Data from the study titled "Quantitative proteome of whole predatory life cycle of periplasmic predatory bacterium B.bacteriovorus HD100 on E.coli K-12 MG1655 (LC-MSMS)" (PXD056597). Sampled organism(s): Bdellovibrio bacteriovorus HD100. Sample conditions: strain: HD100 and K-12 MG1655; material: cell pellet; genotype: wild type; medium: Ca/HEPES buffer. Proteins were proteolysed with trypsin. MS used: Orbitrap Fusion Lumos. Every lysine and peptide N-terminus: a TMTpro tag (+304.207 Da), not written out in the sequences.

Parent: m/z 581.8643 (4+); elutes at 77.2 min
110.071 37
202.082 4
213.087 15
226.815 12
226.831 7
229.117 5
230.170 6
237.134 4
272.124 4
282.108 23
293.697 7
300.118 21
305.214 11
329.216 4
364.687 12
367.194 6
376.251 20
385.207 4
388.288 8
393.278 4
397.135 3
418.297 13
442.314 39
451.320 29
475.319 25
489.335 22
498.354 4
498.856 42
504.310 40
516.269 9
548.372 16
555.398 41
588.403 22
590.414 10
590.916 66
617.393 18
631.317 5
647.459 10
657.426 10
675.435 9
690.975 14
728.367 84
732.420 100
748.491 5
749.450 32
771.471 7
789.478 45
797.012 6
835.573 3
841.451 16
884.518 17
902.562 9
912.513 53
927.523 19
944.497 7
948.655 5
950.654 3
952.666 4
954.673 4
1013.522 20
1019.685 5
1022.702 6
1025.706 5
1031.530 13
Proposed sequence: AQLDPDSIALLKK
Match probability: 99%
Next best: -
Chemical formula: C87[13C]21H185N19[15N]6O29
Precursor mass error: -0.7 ppm
Intensity explained: 49%
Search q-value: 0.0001
From protein: Uncharacterized protein (Bd2383, Q6MKK5)
Species: Bdellovibrio bacteriovorus
Stretches of unproven order: none
Fragment assignments: internal DP 213.087; internal LD 229.117; internal PDS-18 282.108; internal PDS 300.118; intact tag 305.214; b1 376.251; y2^2 442.314; y1 451.320; y3^2 498.856; b2 504.310; y4^2 555.398; y5^2 590.916; b3 617.393; y6^2 647.459; y7^2 690.975; b4 732.420; y8^2 748.491; y9^2 797.012; y11-17^2 902.562; b6 944.497; b7-18 1013.522; b7 1031.530